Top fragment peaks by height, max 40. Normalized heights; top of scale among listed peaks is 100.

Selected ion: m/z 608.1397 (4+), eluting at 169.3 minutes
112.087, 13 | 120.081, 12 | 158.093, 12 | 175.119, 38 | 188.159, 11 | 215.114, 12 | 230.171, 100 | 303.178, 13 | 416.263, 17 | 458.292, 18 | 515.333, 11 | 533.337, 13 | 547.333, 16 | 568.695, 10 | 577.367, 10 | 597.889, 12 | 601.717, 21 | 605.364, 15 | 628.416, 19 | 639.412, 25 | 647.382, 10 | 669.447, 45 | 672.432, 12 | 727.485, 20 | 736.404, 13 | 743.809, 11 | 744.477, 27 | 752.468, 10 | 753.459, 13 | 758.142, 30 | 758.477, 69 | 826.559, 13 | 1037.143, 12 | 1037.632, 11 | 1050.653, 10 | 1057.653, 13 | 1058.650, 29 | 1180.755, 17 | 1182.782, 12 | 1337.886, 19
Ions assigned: 175.119 y1 +R; 303.178 y3 +AG; 416.263 y4 +L; 515.333 y5 +V; 628.416 y6 +L; 727.485 y7 +V; 826.559 y8 +V; 1337.886 y11 +PGK[TMT6plex]; 669.447 y11 2+; 158.093 y1-NH3; 215.114 y2-NH3; 112.087 imm. R-NH3; 120.081 imm. F; 230.171 whole tag
ID: [Acetyl]-GK[TMT6plex]FMK[TMT6plex]PGK[TMT6plex]VVLVLAGR 99%
Modifications: acetylation on the N-terminus, a TMT 6/10/11-plex tag on K2, a TMT 6/10/11-plex tag on K5 and a TMT 6/10/11-plex tag on K8
Molecular formula: C105[13C]12H200N25[15N]3O24S
Theoretical neutral mass: 2428.5325 Da
Mass error: -1.1 ppm
Intensity explained: 43%
Bond coverage: 8 of 15
From protein: Large ribosomal subunit protein eL27 (Rpl27, P61358)
Organism: Mus musculus
Order not fixed by the main ion series: G1-K5, P6-K8, A14-G15

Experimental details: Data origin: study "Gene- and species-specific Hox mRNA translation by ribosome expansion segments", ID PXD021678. Sample origin: Mus musculus. 4xS1m aptamer RNA affinity pulldown from cryomilled lysates, RNase A elution, reduction/alkylation, trypsin digestion, C18 desalting, TMT 6plex labelling; nano-UPLC C18 180 min gradient, Orbitrap Elite data-dependent top-15 HCD. The proteins were cleaved with trypsin. For these measurements the instrument was LTQ Orbitrap Elite and fragmentation was done by HCD.